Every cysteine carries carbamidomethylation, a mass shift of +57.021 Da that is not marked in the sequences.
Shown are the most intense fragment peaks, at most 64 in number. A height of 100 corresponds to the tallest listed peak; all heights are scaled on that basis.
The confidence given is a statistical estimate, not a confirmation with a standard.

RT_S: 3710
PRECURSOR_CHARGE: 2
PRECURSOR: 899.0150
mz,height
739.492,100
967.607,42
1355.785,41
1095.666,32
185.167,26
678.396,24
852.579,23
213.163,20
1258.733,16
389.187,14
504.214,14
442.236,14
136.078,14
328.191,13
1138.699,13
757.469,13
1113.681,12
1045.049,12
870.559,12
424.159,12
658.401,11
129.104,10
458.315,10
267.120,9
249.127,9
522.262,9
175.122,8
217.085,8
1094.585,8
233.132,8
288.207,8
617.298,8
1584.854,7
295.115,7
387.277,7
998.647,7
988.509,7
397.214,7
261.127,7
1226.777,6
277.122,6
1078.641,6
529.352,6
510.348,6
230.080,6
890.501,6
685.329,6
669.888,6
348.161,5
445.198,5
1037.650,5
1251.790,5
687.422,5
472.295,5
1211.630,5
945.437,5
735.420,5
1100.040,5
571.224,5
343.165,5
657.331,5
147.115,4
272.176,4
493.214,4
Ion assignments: 175.12: y1 +R | 288.21: y2 +L | 387.28: y3 +V | 458.32: y4 +A | 529.35: y5 +A | 739.49: y7 +PL | 852.58: y8 +I | 967.61: y9 +D | 1095.67: y10 +Q | 1258.73: y11 +Y | 1355.79: y12 +P | 678.40: y12(2+) | 735.42: y13(2+) +N | 1584.85: y14 +D | 213.16: b2 +VI | 328.19: b3 +D | 442.24: b4 +N | 945.44: b8 | 1078.64: y10-NH3 | 669.89: y12-NH3(2+) | 522.26: b5-NH3 | 685.33: b6-NH3 | 185.17: a2 | 890.50: precursor-NH3(2+) | 230.08: int. DN | 233.13: int. PY-CO | 261.13: int. PY | 343.17: int. IDN | 389.19: int. PYQ | 504.21: int. PYQD | 617.30: int. PYQDI | 136.08: immonium Y
Top hit: VIDNPYQDIPLAAVLR
P(correct): 0.99
Mods: none | Elemental formula: C82H133N21O24 | Theoretical neutral mass: 1795.9832 Da | Error: +17.9 ppm | Explained intensity: 68% | Backbone bonds with an ion: 13 of 15 | Residues whose order the peaks leave open: V1-I2, P10-L11

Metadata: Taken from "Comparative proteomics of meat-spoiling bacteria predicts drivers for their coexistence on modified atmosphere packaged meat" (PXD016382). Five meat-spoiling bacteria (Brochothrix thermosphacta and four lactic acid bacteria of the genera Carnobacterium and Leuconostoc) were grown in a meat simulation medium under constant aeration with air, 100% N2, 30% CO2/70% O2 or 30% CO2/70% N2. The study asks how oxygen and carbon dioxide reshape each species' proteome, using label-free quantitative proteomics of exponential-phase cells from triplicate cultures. The sample: material: bacterial cells; medium: meat simulation medium; time: exponential growth phase. Digestion of the proteins employed trypsin. Tandem mass spectra were obtained on Q Exactive HF-X by means of HCD fragmentation.